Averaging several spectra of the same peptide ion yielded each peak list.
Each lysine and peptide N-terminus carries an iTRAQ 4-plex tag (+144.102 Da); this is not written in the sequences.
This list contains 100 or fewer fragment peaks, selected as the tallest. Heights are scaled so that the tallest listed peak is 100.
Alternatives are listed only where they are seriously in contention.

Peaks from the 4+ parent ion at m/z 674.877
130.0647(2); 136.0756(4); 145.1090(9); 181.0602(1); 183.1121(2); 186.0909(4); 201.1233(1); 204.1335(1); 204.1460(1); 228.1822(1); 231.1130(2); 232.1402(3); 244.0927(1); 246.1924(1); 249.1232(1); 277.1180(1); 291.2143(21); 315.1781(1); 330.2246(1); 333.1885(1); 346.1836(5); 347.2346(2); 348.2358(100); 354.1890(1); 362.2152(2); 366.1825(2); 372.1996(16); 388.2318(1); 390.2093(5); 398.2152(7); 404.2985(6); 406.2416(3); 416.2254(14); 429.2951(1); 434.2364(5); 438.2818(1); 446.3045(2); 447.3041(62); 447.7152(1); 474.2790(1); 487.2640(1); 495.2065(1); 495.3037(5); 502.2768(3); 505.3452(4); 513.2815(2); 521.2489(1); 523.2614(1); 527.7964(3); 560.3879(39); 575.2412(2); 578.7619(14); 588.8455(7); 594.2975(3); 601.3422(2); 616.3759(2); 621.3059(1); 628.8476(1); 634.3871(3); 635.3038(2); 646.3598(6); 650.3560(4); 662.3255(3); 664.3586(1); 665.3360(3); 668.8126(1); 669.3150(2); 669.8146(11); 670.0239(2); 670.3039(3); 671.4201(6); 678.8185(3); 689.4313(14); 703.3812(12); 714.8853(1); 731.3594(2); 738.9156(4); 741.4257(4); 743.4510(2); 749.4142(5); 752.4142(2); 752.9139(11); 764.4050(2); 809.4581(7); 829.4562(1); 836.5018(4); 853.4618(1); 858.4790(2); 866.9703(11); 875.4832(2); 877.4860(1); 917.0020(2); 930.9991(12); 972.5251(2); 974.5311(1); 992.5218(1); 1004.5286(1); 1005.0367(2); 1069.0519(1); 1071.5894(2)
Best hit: STTPPLYKDNVLDQFELVGK
Conf.: firm
Elemental formula: C115[13C]9H198N27[15N]3O36; Calculated mass: 2695.4798 Da; Intensity explained: 69%; Order taken from the database: P4-L6, Y7-K8
Ion assignments:
291.2143	y1 +K
348.2358	y2 +G
447.3041	y3 +V
560.3879	y4 +L
689.4313	y5 +E
836.5018	y6 +F
232.1402	b1 +S
333.1885	b2 +T
434.2364	b3 +T
741.4257	b6 +PPL
588.8455	b8²⁺ +YK
646.3598	b9²⁺ +D
703.3812	b10²⁺ +N
752.9139	b11²⁺ +V
809.4581	b12²⁺ +L
866.9703	b13²⁺ +D
930.9991	b14²⁺ +Q
1004.5286	b15²⁺ +F
1069.0519	b16²⁺ +E
330.2246	y2-H2O
429.2951	y3-H2O
671.4201	y5-H2O
315.1781	b2-H2O
416.2254	b3-H2O
513.2815	b4-H2O
204.1460	a1
406.2416	a3
244.0927	internal DQ
249.1232	internal FE-CO
277.1180	internal FE
388.2318	internal KD
502.2768	internal KDN
601.3422	internal KDNV
665.3360	internal YKDN
743.4510	internal PPLYK
858.4790	internal PPLYKD
875.4832	internal PLYKDN
136.0756	imm. Y
145.1090	whole tag
1005.0367	b15²⁺ 13C

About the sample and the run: Species: Plasmodium falciparum. How were the ions fragmented? By HCD.